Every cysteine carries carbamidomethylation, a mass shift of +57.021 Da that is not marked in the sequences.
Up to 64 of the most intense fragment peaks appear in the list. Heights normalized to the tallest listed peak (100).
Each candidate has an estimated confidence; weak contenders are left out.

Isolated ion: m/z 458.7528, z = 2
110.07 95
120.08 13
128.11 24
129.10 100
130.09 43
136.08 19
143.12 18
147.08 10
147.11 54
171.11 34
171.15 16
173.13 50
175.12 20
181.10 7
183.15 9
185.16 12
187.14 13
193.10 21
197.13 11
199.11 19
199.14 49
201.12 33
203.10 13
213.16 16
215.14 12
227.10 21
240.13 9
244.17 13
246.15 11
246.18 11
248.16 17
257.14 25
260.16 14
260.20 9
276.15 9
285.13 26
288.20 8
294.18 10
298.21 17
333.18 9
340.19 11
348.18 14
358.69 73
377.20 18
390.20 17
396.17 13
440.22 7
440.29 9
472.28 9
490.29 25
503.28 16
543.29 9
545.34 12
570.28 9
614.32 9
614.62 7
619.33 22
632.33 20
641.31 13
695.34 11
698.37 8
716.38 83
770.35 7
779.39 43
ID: VTPELTEK [confident]
Mods: none
Elemental formula: C40H69N9O15
Mass error: -0.3 ppm
Share of listed intensity explained: 40%
Bonds covered: 6 of 7
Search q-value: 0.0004
Protein match: Malate synthase 1 (MLS1, P30952)
Residues: 485-492
Order not fixed by the main ion series: V1-T2
What each peak is: 147.11 = y1; 276.15 = y2; 377.20 = y3; 490.29 = y4; 619.33 = y5; 716.38 = y6; 358.69 = y6++; 201.12 = b2; 129.10 = y1-H2O; 130.09 = y1-NH3; 472.28 = y4-H2O; 698.37 = y6-H2O; 173.13 = a2; 340.19 = int PEL; 570.28 = int PELTE
Probably mixed in: HFELGGEK, charge 2, m/z 458.73; its peaks: 285.13 = b2; 333.18 = y3; 390.20 = y4; 503.28 = y5; 632.33 = y6; 641.31 = b6; 770.35 = b7; 779.39 = y7

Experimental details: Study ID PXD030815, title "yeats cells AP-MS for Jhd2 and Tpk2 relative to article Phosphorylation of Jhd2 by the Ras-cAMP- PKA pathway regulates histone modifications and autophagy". Organism of origin: Saccharomyces cerevisiae. Recorded for this sample: material: affinity-purified protein complexes from cell lysate; medium: YPD rich medium; time: grown to OD600 1.0; extract: anti-FLAG or IgG bead affinity purification, on-bead trypsin digest. Protease used: trypsin. Tandem mass spectra were obtained on Q Exactive HF by means of HCD fragmentation.